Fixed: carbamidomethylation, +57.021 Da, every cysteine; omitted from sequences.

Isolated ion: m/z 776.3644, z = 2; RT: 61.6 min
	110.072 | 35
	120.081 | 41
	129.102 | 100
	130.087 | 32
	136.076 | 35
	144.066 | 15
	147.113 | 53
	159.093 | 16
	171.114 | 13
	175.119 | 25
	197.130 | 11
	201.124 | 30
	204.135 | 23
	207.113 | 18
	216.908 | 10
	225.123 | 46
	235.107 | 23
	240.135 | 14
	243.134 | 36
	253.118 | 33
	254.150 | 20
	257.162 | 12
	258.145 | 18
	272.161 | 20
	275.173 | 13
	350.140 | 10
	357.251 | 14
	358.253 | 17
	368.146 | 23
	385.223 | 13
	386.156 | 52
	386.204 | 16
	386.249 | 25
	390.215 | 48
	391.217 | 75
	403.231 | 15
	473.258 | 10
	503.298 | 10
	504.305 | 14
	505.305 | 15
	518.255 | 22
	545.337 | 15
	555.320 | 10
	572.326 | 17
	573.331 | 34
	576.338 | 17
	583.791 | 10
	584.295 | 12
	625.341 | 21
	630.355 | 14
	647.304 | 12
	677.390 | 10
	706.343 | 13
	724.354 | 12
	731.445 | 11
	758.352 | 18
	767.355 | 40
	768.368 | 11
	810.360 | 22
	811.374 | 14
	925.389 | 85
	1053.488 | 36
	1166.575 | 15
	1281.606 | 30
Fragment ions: 147.11 y1 | 275.17 y2 | 403.23 y3 | 518.26 y4 | 647.30 y5 | 810.36 y6 | 925.39 y7 | 1053.49 y8 | 1166.58 y9 | 583.79 y9²⁺ | 1281.61 y10 | 386.16 b3 | 129.10 y1-H2O | 130.09 y1-NH3 | 257.16 y2-H2O | 258.15 y2-NH3 | 385.22 y3-H2O | 386.20 y3-NH3 | 253.12 b2-H2O | 368.15 b3-H2O | 724.35 b6-H2O | 144.07 a1 | 243.13 a2 | 767.36 prec-H2O²⁺ | 136.08 imm. Y | 584.30 y9²⁺+i
Possible sequences:
  (+42.01)-EVDLKDYEDQQK [75%]

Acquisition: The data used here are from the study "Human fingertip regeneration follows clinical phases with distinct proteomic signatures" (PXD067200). Sample source (organism): Homo sapiens. Conditions of this sample: material: wound fluid; clinical group: fingertip amputation wound; treatment: silicone finger cap. Digested with trypsin. Instrument for these spectra: Q Exactive HF.